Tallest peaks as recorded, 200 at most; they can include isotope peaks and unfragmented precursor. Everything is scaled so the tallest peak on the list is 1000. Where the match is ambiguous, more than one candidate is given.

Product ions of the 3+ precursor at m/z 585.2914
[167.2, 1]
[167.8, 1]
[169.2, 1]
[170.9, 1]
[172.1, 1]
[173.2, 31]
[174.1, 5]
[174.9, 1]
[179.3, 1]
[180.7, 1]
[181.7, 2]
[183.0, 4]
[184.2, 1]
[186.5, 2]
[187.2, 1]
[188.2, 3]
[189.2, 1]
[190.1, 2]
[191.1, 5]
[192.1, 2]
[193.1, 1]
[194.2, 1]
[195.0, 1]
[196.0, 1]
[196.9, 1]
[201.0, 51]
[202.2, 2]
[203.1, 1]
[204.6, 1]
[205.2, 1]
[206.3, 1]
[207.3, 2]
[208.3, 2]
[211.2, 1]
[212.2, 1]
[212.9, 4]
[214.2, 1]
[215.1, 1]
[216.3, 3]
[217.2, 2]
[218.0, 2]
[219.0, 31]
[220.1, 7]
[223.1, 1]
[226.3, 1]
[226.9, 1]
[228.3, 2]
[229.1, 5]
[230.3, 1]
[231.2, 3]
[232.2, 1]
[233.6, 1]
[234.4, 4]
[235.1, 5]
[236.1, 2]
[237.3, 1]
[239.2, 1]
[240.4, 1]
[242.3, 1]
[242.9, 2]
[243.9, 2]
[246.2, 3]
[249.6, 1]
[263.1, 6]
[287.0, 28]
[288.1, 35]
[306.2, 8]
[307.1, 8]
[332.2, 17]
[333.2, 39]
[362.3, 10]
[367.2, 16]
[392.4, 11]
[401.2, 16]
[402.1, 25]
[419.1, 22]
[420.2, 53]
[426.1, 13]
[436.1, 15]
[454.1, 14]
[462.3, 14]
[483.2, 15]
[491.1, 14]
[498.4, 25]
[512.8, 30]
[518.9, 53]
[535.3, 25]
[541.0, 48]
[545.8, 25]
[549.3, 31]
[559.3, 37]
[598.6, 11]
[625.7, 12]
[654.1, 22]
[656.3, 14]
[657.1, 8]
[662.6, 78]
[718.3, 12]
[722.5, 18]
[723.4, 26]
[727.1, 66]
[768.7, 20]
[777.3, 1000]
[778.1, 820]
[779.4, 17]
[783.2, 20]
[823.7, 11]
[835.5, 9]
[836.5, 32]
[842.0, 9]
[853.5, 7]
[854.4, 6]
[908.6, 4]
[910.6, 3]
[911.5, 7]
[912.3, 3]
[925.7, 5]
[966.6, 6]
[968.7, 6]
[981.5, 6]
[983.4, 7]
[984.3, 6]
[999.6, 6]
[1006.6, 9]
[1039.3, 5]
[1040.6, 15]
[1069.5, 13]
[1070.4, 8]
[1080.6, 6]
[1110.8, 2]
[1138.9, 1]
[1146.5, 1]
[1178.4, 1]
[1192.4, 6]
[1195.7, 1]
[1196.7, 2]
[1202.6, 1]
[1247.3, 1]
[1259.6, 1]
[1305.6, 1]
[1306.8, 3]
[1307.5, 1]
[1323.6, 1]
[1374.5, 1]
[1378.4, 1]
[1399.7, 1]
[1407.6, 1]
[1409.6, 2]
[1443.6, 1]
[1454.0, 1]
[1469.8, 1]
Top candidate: TVTEQDVNNYLDSKK (probable)
Mods: none
Monoisotopic mass: 1752.8530 Da
Error: -0.4 ppm
Share of listed intensity explained: 42%
Backbone bonds with an ion: 5 of 14
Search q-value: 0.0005
Protein match: Uncharacterized protein YqzC (yqzC, O32023)
Protein's organism: Bacillus subtilis
Fragment ions:
ion	m/z
a(2)+	173.2
b(2)+	201.0
y(13)+++	518.9
y(9)++	541.0
b(5)+	559.3
y(11)++	662.6
y(12)++	727.1
y(13)++	777.3

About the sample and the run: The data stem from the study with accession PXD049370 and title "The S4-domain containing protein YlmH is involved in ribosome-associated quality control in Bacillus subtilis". organism=Bacillus subtilis subsp. subtilis str. 168. Sample details: strain: 168; material: cells; medium: LB; extract: anti-FLAG affinity pull-down, in-gel tryptic digest. The digestion used trypsin. The instrument was Q Exactive Plus. The fragment scans are low resolution (about ±0.5 m/z).